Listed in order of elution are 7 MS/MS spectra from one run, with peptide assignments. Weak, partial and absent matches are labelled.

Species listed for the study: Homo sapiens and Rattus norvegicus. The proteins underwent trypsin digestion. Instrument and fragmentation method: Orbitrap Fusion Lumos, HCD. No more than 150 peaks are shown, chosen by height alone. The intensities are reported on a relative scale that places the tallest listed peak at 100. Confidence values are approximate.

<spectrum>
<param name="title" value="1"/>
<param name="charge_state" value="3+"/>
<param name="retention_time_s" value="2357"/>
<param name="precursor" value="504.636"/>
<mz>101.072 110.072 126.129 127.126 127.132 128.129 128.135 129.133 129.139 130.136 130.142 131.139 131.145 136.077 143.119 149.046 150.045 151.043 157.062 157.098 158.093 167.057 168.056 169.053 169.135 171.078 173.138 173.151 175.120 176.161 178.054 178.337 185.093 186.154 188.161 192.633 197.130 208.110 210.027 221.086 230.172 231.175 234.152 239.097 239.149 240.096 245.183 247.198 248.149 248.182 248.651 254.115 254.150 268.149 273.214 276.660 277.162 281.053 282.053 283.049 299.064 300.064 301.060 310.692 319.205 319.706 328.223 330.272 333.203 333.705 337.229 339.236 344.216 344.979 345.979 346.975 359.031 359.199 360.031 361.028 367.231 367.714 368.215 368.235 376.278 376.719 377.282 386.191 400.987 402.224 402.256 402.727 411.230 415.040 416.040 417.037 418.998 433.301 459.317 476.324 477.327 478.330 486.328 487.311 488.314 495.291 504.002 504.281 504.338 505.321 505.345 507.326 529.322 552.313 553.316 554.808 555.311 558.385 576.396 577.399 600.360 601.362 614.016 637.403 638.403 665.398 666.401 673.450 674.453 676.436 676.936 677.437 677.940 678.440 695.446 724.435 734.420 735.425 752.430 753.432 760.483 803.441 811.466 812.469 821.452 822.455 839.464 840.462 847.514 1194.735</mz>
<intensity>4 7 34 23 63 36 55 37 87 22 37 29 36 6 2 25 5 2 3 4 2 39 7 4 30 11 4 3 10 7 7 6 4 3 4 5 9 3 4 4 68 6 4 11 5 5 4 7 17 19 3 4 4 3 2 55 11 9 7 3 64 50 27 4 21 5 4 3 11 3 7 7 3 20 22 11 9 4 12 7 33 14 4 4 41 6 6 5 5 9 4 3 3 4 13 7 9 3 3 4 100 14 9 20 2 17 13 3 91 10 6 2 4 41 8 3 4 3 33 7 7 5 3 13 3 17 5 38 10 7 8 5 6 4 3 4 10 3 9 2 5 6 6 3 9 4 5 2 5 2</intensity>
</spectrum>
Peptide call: [TMT6plex]-HQGLSSPVTK[TMT6plex] (high)
Calculated mass: 1510.8873 Da
Explained intensity: 60%
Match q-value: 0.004
Termini: one end was not made by the enzyme
Fragment matches: imm(Q) at 101.072, imm(H) at 110.072, reporter ion at 126.129, reporter ion at 127.126, reporter ion at 127.132, reporter ion at 128.129, reporter ion at 128.135, reporter ion at 129.133, reporter ion at 129.139, reporter ion at 130.136, reporter ion at 130.142, reporter ion at 131.139, reporter ion at 131.145, internal-SP-CO at 157.098, internal-PV-CO at 169.135, internal-SP at 185.093, internal-PV at 197.130, whole tag at 230.172, whole tag 13C at 231.175, b(2)²⁺ at 248.149, b(2)²⁺ 13C at 248.651, b(3)-NH3²⁺ at 268.149, b(3)²⁺ at 276.660, b(3)²⁺ 13C at 277.162, y(4)-H2O²⁺ at 328.223, b(4)²⁺ at 333.203, b(4)²⁺ 13C at 333.705, y(4)²⁺ at 337.229, a(1) at 339.236, b(1) at 367.231, b(5)-H2O²⁺ at 367.714, b(5)-H2O²⁺ 13C at 368.215, b(1) 13C at 368.235, y(1) at 376.278, b(5)²⁺ at 376.719, y(1) 13C at 377.282, b(6)-H2O²⁺ at 411.230, y(2)-H2O at 459.317, y(2) at 477.327, y(2) 13C at 478.330, b(2) at 495.291, b(3) at 552.313, b(3) 13C at 553.316, y(3)-H2O at 558.385, y(3) at 576.396, y(3) 13C at 577.399, a(4) at 637.403, a(4) 13C at 638.403, b(4) at 665.398, b(4) 13C at 666.401, y(4) at 673.450, y(4) 13C at 674.453, a(5) at 724.435, b(5)-H2O at 734.420, b(5)-H2O 13C at 735.425, b(5) at 752.430, b(5) 13C at 753.432, y(5) at 760.483, a(6) at 811.466, a(6) 13C at 812.469, b(6)-H2O at 821.452, b(6)-H2O 13C at 822.455, b(6) at 839.464, b(6) 13C at 840.462, y(6) at 847.514

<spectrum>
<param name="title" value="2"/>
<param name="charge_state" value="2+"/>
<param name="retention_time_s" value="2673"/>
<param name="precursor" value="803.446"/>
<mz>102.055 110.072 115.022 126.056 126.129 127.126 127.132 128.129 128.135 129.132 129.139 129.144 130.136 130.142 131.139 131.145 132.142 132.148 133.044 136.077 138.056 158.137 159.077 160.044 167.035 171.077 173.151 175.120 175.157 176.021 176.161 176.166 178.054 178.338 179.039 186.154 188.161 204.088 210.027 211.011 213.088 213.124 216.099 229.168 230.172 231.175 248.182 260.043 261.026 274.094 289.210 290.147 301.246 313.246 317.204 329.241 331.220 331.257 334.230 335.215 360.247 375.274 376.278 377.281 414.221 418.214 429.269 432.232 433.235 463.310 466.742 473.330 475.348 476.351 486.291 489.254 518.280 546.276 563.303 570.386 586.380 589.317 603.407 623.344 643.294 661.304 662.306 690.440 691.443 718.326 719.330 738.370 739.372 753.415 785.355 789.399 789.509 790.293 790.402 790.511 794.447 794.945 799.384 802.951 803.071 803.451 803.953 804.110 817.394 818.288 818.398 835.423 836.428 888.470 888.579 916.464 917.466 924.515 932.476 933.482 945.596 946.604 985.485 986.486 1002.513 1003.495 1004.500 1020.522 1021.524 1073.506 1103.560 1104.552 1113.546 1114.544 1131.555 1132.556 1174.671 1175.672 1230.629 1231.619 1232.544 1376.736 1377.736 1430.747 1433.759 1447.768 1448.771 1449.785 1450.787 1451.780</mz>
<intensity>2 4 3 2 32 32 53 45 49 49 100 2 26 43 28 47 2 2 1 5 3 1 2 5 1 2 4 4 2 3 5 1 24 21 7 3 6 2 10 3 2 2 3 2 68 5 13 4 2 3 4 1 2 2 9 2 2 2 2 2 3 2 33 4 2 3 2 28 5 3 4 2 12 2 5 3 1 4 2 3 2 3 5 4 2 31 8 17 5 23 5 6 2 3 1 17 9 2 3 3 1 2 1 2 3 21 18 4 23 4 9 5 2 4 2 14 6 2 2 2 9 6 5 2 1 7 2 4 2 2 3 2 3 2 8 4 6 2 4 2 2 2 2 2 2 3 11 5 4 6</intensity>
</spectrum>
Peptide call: [TMT6plex]-SDGGDGVVSQVK[TMT6plex] (high)
Calculated mass: 1604.8775 Da
Explained intensity: 77%
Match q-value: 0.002
Termini: one end was not made by the enzyme
Fragment matches: reporter ion at 126.129, reporter ion at 127.126, reporter ion at 127.132, reporter ion at 128.129, reporter ion at 128.135, reporter ion at 129.132, reporter ion at 129.139, reporter ion at 129.144, reporter ion at 130.136, reporter ion at 130.142, reporter ion at 131.139, reporter ion at 131.145, reporter ion 13C at 132.142, reporter ion 13C at 132.148, internal-SQ at 216.099, whole tag at 230.172, whole tag 13C at 231.175, a(1) at 289.210, b(1) at 317.204, y(1) at 376.278, y(1) 13C at 377.281, b(2)-H2O at 414.221, b(2) at 432.232, b(2) 13C at 433.235, y(2) at 475.348, y(2) 13C at 476.351, b(3) at 489.254, a(4) at 518.280, b(4) at 546.276, y(3)-NH3 at 586.380, y(3) at 603.407, b(5)-H2O at 643.294, b(5) at 661.304, b(5) 13C at 662.306, y(4) at 690.440, y(4) 13C at 691.443, b(6) at 718.326, b(6) 13C at 719.330, a(7) at 789.399, y(5) at 789.509, a(7) 13C at 790.402, y(5) 13C at 790.511, precursor-H2O²⁺ at 794.447, precursor-NH3²⁺ at 794.945, b(7)-H2O at 799.384, precursor²⁺ at 803.451, precursor²⁺ 13C at 803.953, b(7) at 817.394, b(7) 13C at 818.398, a(8) at 888.470, y(6) at 888.579, b(8) at 916.464, b(8) 13C at 917.466, y(7) at 945.596, y(7) 13C at 946.604, b(9)-H2O at 985.485, b(9)-H2O 13C at 986.486, b(9) at 1003.495, b(9) 13C at 1004.500, a(10) at 1103.560, b(10)-H2O at 1113.546, b(10)-H2O 13C at 1114.544, b(10) at 1131.555, b(10) 13C at 1132.556, y(10) at 1174.671, y(10) 13C at 1175.672, b(11) at 1230.629

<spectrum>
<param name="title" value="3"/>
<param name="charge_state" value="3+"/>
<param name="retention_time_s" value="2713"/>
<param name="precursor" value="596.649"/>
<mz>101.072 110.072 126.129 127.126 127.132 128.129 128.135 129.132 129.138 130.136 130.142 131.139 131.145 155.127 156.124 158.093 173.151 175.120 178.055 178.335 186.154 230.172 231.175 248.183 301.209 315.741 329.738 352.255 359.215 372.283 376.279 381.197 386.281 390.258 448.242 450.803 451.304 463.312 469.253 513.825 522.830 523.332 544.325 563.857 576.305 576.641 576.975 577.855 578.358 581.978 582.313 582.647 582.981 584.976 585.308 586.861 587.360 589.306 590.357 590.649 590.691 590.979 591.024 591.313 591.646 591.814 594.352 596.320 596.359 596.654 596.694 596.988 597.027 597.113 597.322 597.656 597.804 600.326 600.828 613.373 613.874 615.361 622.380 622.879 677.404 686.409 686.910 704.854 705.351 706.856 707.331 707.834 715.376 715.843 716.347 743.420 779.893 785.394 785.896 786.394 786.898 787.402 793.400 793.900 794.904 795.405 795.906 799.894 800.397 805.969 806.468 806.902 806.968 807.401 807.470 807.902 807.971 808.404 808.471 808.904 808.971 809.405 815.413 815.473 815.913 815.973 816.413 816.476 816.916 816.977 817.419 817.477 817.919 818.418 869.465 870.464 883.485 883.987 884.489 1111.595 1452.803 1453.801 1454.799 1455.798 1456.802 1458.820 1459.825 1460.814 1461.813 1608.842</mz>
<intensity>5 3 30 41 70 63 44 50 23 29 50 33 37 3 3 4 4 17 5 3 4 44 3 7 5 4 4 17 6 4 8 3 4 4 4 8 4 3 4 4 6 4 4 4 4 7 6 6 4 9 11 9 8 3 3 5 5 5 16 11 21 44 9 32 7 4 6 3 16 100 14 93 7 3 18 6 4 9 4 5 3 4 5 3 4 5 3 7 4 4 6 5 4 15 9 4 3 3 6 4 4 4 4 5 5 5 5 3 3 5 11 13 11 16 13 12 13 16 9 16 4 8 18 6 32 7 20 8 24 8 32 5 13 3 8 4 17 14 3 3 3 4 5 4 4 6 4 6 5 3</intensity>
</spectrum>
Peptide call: no reliable match

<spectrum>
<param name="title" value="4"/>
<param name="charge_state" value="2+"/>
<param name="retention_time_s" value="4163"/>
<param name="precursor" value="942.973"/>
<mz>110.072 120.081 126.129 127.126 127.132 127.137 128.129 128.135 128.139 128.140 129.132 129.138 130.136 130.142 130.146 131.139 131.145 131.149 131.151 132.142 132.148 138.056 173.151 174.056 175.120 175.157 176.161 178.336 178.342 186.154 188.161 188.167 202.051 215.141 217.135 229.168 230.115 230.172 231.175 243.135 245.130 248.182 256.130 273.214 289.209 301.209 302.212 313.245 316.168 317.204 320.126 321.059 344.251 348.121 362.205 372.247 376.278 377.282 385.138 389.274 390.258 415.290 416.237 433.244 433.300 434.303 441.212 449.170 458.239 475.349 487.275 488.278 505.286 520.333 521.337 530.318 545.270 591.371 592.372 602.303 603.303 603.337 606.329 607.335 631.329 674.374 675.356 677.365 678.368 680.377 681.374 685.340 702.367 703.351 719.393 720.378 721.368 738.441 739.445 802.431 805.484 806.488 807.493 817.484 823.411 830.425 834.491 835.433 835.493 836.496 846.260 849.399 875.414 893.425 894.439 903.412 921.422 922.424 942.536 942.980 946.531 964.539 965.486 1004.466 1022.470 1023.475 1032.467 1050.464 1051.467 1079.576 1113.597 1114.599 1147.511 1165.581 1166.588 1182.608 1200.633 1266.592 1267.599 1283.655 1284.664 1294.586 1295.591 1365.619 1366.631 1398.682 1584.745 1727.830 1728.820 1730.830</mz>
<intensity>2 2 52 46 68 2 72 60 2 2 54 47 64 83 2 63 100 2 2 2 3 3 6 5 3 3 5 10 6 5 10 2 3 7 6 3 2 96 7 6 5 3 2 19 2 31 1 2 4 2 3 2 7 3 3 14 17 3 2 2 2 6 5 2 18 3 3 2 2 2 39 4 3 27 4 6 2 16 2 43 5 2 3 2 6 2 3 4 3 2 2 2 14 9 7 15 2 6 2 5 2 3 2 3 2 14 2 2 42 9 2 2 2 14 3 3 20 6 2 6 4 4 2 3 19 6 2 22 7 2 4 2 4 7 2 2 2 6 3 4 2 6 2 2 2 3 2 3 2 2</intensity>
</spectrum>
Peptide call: [TMT6plex]-AADDTW[Dioxidation]EPFASGK[TMT6plex] (fairly high)
Calculated mass: 1883.9307 Da
Explained intensity: 84%
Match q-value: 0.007
Protein: Transthyretin (TTR, P02766)
Fragment matches: imm(F) at 120.081, reporter ion at 126.129, reporter ion at 127.126, reporter ion at 127.132, reporter ion at 127.137, reporter ion at 128.129, reporter ion at 128.135, reporter ion at 128.139, reporter ion at 128.140, reporter ion at 129.132, reporter ion at 129.138, reporter ion at 130.136, reporter ion at 130.142, reporter ion at 130.146, reporter ion at 131.139, reporter ion at 131.145, reporter ion at 131.149, reporter ion at 131.151, internal-PF-CO at 217.135, whole tag at 230.172, whole tag 13C at 231.175, internal-PF at 245.130, a(1) at 273.214, b(1) at 301.209, b(1) 13C at 302.212, internal-PFA at 316.168, internal-TW[Dioxidation] at 320.126, a(2) at 344.251, internal-W[Dioxidation]E at 348.121, b(2) at 372.247, y(1) at 376.278, y(1) 13C at 377.282, y(2)-H2O at 415.290, y(2) at 433.300, y(2) 13C at 434.303, internal-TW[Dioxidation]E at 449.170, b(3) at 487.275, b(3) 13C at 488.278, y(3) at 520.333, y(3) 13C at 521.337, y(4) at 591.371, y(4) 13C at 592.372, b(4) at 602.303, b(4) 13C at 603.303, a(5) at 675.356, b(5)-H2O at 685.340, b(5) at 703.351, y(5) at 738.441, y(5) 13C at 739.445, y(6)-H2O at 817.484, y(6) at 835.493, y(6) 13C at 836.496, a(6) at 893.425, b(6)-H2O at 903.412, b(6) at 921.422, b(6) 13C at 922.424, precursor²⁺ at 942.980, y(7)-H2O at 946.531, y(7) at 964.539, a(7) at 1022.470, a(7) 13C at 1023.475, b(7) at 1050.464, b(7) 13C at 1051.467, b(8) at 1147.511, y(8)-NH3 at 1165.581, y(8)-NH3 13C at 1166.588, y(8) at 1182.608, a(9) at 1266.592, a(9) 13C at 1267.599, y(9) at 1283.655, y(9) 13C at 1284.664, b(9) at 1294.586, b(9) 13C at 1295.591, b(10) at 1365.619, b(10) 13C at 1366.631, y(10) at 1398.682, y(12) at 1584.745

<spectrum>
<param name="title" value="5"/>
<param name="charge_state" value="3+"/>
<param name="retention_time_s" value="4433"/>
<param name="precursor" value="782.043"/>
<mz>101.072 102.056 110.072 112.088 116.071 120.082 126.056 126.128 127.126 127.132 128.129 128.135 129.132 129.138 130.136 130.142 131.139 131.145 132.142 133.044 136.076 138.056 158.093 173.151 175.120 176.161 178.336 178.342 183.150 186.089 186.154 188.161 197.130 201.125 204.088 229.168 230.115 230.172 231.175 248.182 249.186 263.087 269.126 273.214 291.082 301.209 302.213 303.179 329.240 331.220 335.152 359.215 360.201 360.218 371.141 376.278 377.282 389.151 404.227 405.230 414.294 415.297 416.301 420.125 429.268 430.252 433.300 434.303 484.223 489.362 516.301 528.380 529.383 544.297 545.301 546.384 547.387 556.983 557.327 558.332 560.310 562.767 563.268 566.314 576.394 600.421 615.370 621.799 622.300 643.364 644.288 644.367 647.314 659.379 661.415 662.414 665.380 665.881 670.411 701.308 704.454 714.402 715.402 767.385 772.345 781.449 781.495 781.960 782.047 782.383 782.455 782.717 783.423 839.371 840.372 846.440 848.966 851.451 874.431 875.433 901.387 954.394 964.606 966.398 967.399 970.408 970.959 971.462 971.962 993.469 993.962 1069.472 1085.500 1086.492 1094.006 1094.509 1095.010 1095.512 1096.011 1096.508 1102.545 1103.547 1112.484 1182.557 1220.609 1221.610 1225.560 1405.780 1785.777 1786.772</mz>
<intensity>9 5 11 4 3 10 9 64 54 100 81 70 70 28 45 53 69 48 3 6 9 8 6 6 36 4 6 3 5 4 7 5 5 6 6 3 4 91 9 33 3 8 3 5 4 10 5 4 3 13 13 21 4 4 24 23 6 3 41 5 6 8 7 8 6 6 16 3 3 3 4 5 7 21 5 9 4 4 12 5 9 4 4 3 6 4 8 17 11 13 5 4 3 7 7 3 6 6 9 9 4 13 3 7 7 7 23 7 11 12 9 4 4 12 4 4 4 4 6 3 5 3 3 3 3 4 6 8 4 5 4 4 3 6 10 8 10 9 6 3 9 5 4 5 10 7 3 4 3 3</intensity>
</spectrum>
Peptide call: [TMT6plex]-EANVAC[Carbamidomethyl]LDLGFQQGADTQR + a sodium ion in place of a proton (+21.982 Da) (site open) (fairly high)
Protein: Complement factor I (CFI, P05156)
Fragment matches: imm(Q) at 101.072, imm(E) at 102.056, imm(R-NH3) at 112.088, imm(F) at 120.082, reporter ion at 126.128, reporter ion at 127.126, reporter ion at 127.132, reporter ion at 128.129, reporter ion at 128.135, reporter ion at 129.132, reporter ion at 129.138, reporter ion at 130.136, reporter ion at 130.142, reporter ion at 131.139, reporter ion at 131.145, reporter ion 13C at 132.142, imm(C(cam)) at 133.044, y(1)-NH3 at 158.093, y(1) at 175.120, whole tag at 230.172, whole tag 13C at 231.175, y(2) at 303.179, a(1) at 331.220, y(6)²⁺ at 335.152, b(1) at 359.215, b(1) 13C at 360.218, internal-C[Carbamidomethyl]LD at 389.151, y(3) at 404.227, y(3) 13C at 405.230, b(2) at 430.252, a(3) at 516.301, b(3) at 544.297, b(3) 13C at 545.301, a(4) at 615.370, y(11)²⁺ at 621.799, y(11)²⁺ 13C at 622.300, b(4) at 643.364, b(4) 13C at 644.367, b(5) at 714.402, b(5) 13C at 715.402, precursor³⁺ at 782.047, precursor³⁺ 13C at 782.383, precursor³⁺ 13C2 at 782.717, a(6) at 846.440, b(6) at 874.431, b(6) 13C at 875.433, y(18)²⁺ at 993.469, y(18)²⁺ 13C at 993.962, b(8) at 1102.545, b(8) 13C at 1103.547, y(10)-NH3 at 1112.484, y(11)-NH3 at 1225.560

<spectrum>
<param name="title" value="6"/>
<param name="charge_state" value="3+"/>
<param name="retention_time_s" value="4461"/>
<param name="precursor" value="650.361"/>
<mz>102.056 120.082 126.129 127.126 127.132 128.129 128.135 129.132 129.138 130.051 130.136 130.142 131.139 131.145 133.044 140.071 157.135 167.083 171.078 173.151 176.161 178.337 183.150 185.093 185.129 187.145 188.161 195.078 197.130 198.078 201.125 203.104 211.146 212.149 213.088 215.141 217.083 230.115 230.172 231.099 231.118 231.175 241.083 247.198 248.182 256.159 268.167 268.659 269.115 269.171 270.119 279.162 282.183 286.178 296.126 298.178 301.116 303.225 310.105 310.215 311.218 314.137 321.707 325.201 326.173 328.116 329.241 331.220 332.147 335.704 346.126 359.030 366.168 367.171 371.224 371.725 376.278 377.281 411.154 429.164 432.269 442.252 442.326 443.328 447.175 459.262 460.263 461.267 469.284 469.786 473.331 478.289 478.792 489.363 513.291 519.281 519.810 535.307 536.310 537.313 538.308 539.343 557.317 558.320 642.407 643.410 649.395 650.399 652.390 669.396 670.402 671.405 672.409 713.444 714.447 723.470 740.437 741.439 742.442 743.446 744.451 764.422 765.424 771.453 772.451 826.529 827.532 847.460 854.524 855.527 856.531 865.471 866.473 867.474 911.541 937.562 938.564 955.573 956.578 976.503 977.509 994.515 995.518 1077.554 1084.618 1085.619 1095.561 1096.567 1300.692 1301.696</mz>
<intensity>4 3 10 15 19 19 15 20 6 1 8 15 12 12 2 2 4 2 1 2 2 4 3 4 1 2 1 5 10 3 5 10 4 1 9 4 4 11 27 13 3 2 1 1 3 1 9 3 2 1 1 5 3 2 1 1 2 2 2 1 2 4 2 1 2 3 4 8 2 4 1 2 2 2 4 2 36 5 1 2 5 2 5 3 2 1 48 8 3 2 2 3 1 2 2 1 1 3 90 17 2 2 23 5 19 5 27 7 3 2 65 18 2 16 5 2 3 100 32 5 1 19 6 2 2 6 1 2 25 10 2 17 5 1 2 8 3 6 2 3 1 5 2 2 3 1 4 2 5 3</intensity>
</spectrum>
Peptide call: [TMT6plex]-TEPLALTETDIC[Carbamidomethyl]K[TMT6plex] (high)
Calculated mass: 1948.0593 Da
Explained intensity: 84%
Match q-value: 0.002
Protein: Collagen alpha-3(VI) chain (COL6A3, P12111)
Termini: one end was not made by the enzyme
Fragment matches: imm(E) at 102.056, reporter ion at 126.129, reporter ion at 127.126, reporter ion at 127.132, reporter ion at 128.129, reporter ion at 128.135, reporter ion at 129.132, reporter ion at 129.138, reporter ion at 130.136, reporter ion at 130.142, reporter ion at 131.139, reporter ion at 131.145, imm(C(cam)) at 133.044, internal-LA-CO at 157.135, internal-PL-CO at 183.150, internal-LA at 185.129, internal-LT-CO at 187.145, internal-LT-H2O at 197.130, internal-TE-CO at 203.104, internal-PL at 211.146, internal-PL 13C at 212.149, internal-TE-H2O at 213.088, internal-LT at 215.141, internal-TD at 217.083, whole tag at 230.172, internal-TE at 231.099, whole tag 13C at 231.175, internal-ALT-H2O at 268.167, y(2)²⁺ at 268.659, internal-ALT-H2O 13C at 269.171, internal-PLA at 282.183, internal-ALT at 286.178, a(1) at 303.225, internal-TET-H2O at 314.137, y(3)²⁺ at 325.201, internal-ETD-H2O at 328.116, b(1) at 331.220, internal-TET at 332.147, internal-ETD at 346.126, y(1) at 376.278, y(1) 13C at 377.281, a(2) at 432.269, b(2)-H2O at 442.252, internal-TETD at 447.175, b(2) at 460.263, b(2) 13C at 461.267, y(2)-NH3 at 519.281, y(2) at 536.310, y(2) 13C at 537.313, b(3) at 557.317, b(3) 13C at 558.320, a(4) at 642.407, a(4) 13C at 643.410, b(4)-H2O at 652.390, b(4) at 670.402, b(4) 13C at 671.405, b(4) 13C2 at 672.409, a(5) at 713.444, a(5) 13C at 714.447, b(5) at 741.439, b(5) 13C at 742.442, b(5) 13C2 at 743.446, b(5) 13C3 at 744.451, y(4) at 764.422, y(4) 13C at 765.424, a(6) at 826.529, a(6) 13C at 827.532, y(5)-H2O at 847.460, b(6) at 854.524, b(6) 13C at 855.527, b(6) 13C2 at 856.531, y(5) at 865.471, y(5) 13C at 866.473, y(5) 13C2 at 867.474, b(7)-H2O at 937.562, b(7)-H2O 13C at 938.564, b(7) at 955.573, b(7) 13C at 956.578, y(6)-H2O at 976.503, y(6)-H2O 13C at 977.509, y(6) at 994.515, y(6) 13C at 995.518, y(7)-H2O at 1077.554, b(8) at 1084.618, b(8) 13C at 1085.619, y(7) at 1095.561, y(7) 13C at 1096.567, b(10) at 1300.692, b(10) 13C at 1301.696

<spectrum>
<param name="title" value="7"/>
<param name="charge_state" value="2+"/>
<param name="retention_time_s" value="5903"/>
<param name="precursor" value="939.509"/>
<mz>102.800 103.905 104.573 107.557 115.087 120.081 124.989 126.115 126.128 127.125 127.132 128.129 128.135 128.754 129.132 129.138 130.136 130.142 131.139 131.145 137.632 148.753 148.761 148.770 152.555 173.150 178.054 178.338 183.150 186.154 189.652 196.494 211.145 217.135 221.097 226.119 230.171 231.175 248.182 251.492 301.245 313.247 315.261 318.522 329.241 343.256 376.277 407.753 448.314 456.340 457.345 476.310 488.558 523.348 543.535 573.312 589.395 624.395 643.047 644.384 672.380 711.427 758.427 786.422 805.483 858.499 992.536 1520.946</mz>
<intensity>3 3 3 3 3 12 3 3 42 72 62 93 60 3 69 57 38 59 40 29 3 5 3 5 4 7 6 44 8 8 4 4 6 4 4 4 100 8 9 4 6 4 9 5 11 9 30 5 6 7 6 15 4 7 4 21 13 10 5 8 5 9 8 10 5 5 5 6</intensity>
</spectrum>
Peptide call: [TMT6plex]-DK[Succinyl]VNSFFSTFK[TMT6plex] (fairly high)
Calculated mass: 1876.9977 Da
Explained intensity: 76%
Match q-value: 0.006
Protein: Apolipoprotein A-IV (APOA4, P06727)
Fragment matches: imm(F) at 120.081, reporter ion at 126.115, reporter ion at 126.128, reporter ion at 127.125, reporter ion at 127.132, reporter ion at 128.129, reporter ion at 128.135, reporter ion at 129.132, reporter ion at 129.138, reporter ion at 130.136, reporter ion at 130.142, reporter ion at 131.139, reporter ion at 131.145, whole tag at 230.171, whole tag 13C at 231.175, y(1) at 376.277, y(2) at 523.348, b(2) at 573.312, y(3) at 624.395, a(3) at 644.384, b(3) at 672.380, y(4) at 711.427, a(4) at 758.427, b(4) at 786.422, y(5) at 858.499